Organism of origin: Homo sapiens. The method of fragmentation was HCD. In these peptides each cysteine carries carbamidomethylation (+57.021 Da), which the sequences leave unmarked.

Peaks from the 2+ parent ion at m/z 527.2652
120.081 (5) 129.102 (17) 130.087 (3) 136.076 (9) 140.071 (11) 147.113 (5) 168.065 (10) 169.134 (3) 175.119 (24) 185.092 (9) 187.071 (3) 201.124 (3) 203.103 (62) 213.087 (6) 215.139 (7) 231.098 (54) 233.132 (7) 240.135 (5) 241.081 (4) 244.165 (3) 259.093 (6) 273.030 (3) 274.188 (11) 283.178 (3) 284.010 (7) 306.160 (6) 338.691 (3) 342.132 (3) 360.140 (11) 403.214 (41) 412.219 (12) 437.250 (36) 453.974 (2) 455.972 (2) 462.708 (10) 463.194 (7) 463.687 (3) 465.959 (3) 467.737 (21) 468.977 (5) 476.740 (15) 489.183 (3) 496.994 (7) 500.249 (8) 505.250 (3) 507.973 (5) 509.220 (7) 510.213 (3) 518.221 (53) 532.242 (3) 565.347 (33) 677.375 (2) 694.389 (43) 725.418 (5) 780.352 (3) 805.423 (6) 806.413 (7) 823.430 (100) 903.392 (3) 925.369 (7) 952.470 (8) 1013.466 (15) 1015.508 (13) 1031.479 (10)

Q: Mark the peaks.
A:
* 175.12 = y1+
* 274.19 = y2+
* 437.25 = y3+
* 565.35 = y4+
* 283.18 = y4++
* 694.39 = y5+
* 823.43 = y6+
* 412.22 = y6++
* 952.47 = y7+
* 476.74 = y7++
* 231.10 = b2+
* 360.14 = b3+
* 489.18 = b4+
* 338.69 = y5-H2O++
* 805.42 = y6-H2O+
* 403.21 = y6-H2O++
* 467.74 = y7-H2O++
* 213.09 = b2-H2O+
* 342.13 = b3-H2O+
* 203.10 = a2+
* 241.08 = int EE-H2O
* 259.09 = int EE
* 136.08 = imm. Y

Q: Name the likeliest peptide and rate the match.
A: {"TEEEKYVR": "confident, 99%"}

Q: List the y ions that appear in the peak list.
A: y1, y2, y3, y4, y5, y6 and y7.

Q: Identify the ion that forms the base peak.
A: Assignment for m/z 823.430: y6+, i.e. the last 6 residues (EEKYVR), charge 1+.

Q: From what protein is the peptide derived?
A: Small ribosomal subunit protein uS7m (MRPS7, Q9Y2R9), residues 59 to 66.

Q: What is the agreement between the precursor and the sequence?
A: Calc. m/z 527.2642, error +1.9 ppm.